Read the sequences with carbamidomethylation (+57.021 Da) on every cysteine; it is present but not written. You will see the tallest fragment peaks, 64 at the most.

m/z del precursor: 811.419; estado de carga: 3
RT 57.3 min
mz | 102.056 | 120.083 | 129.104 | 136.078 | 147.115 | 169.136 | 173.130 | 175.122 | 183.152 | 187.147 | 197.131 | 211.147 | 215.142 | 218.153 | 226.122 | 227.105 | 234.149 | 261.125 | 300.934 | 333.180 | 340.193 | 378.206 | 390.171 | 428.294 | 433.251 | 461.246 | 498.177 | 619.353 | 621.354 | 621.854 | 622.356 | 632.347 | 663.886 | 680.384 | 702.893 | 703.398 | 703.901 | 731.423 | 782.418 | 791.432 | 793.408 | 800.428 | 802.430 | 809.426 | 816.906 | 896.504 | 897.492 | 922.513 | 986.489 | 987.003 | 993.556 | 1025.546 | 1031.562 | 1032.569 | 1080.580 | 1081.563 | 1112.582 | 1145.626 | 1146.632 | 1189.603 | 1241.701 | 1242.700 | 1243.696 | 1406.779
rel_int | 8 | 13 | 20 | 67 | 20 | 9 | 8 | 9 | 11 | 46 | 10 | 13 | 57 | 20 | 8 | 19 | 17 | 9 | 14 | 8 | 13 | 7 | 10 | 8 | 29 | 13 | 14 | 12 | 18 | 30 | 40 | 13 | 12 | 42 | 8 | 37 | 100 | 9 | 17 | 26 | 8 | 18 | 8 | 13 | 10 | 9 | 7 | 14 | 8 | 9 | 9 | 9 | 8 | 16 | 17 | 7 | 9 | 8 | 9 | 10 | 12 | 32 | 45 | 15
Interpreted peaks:
y1 +K	147.115
y2 +A	218.153
y3 +D	333.180
y6 +PHI	680.384
y7 +E	809.426
y8 +L	922.513
y9 +A	993.556
y10 +S	1080.580
y14++	816.906
y17++ +PEL	986.489
b4	461.246
b7 +PEL	800.428
b8 +P	897.492
b10 +YE	1189.603
y1-H2O	129.104
b7-H2O	782.418
a4	433.251
int. LPE	340.193
int. PYE	390.171
imm. E	102.056
imm. Y	136.078
Ranked matches:
1) TYT[Dehydrated]LPELPYEYSALEPHIDAK, probability 50%
2) T[Dehydrated]YTLPELPYEYSALEPHIDAK, probability 25%
3) TYTLPE[Dehydrated]LPYEYSALEPHIDAK, probability 5%
Measured neutral mass: 2431.235 Da

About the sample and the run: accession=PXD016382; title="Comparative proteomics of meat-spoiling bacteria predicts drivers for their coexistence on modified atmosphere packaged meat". Recorded for this sample: material: bacterial cells; medium: meat simulation medium; time: exponential growth phase. Proteins were subjected to digestion with trypsin. Precursors were fragmented using HCD; instrument: Q Exactive HF-X.